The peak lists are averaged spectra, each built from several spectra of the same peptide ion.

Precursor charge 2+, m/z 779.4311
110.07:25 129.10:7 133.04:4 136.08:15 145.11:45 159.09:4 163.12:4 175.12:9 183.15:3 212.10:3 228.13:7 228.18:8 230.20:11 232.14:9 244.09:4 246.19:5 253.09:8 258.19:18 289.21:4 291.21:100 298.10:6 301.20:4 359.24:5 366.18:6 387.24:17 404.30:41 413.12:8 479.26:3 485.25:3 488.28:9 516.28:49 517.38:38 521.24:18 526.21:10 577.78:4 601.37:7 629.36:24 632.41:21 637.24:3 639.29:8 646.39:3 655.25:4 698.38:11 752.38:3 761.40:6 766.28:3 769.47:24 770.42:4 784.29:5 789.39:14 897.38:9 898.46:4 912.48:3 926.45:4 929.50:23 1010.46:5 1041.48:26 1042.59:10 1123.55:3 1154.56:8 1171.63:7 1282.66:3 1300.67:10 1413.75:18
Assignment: (itraq4)-LEELC(cam)HDLLK(itraq4) 0.99
Order not fixed by the main ion series: none
Peak labels:
  110.07 H immonium
  133.04 C(cam) immonium
  145.11 intact tag
  230.20 a1
  253.09 internal HD
  258.19 b1
  291.21 y1
  298.10 internal C(cam)H
  359.24 a2
  366.18 internal HDL
  387.24 b2
  404.30 y2
  413.12 internal C(cam)HD
  479.26 internal HDLL
  488.28 a3
  516.28 b3
  517.38 y3
  521.24 b7^2
  526.21 internal LC(cam)HD
  577.78 b8^2
  601.37 a4
  629.36 b4
  632.41 y4
  761.40 a5
  769.47 y5
  770.42 precursor-H2O^2
  789.39 b5
  898.46 a6
  912.48 y6-NH3
  926.45 b6
  929.50 y6
  1041.48 b7
  1042.59 y7
  1154.56 b8
  1171.63 y8
  1282.66 y9-H2O
  1300.67 y9

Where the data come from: Sample origin: Plasmodium falciparum. Fragmentation | HCD.